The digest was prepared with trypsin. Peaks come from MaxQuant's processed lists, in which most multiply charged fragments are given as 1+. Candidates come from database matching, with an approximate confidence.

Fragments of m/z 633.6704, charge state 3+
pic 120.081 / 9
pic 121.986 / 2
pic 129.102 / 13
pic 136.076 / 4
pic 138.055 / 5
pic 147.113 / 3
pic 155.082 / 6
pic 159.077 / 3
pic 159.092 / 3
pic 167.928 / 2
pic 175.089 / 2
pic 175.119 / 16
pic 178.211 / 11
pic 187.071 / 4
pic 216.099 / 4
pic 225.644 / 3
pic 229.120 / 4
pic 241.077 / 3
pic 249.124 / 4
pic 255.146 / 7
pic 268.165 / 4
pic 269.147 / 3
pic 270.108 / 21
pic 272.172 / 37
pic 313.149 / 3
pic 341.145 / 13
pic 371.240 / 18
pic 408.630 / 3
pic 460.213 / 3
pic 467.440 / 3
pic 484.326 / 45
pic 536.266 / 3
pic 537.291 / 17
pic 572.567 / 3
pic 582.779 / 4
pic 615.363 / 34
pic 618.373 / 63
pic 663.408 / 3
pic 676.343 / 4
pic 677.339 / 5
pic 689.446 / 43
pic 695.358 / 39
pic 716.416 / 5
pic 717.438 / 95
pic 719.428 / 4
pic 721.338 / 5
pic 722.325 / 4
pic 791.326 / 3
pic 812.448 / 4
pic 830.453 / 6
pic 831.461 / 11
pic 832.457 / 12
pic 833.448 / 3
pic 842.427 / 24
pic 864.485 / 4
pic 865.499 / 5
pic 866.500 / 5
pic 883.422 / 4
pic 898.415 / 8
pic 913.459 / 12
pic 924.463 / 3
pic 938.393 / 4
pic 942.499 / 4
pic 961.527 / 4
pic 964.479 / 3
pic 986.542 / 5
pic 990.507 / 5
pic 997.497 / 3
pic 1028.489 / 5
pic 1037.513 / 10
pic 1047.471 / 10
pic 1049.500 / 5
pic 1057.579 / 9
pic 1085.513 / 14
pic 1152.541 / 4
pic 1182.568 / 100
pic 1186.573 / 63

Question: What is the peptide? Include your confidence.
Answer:
1) RVPPPAVPGDAFGTPQHR (confidence 99%)

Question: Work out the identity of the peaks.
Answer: 175.119 is y(1) +R; 537.291 is y(4) +PQH; 269.147 is y(4)²⁺; 695.358 is y(6) +GT; 842.427 is y(7) +F; 913.459 is y(8) +A; 1028.489 is y(9) +D; 1085.513 is y(10) +G; 1182.568 is y(11) +P; 225.644 is b(4)²⁺; 618.373 is b(6) +PA; 717.438 is b(7) +V; 986.542 is b(10) +PGD; 1057.579 is b(11) +A; 582.779 is y(11)-H2O²⁺; 689.446 is a(7); 155.082 is PG internal; 159.077 is GT internal; 187.071 is DA internal; 268.165 is PAV internal; 270.108 is PGD internal; 341.145 is PGDA internal; 120.081 is imm. F

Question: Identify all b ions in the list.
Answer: b4, b6, b7, b10 and b11.

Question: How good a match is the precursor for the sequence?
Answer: Calculation gives m/z 633.6710, hence an error of -0.9 ppm.

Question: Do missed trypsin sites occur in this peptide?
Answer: The peptide has 1, after R1.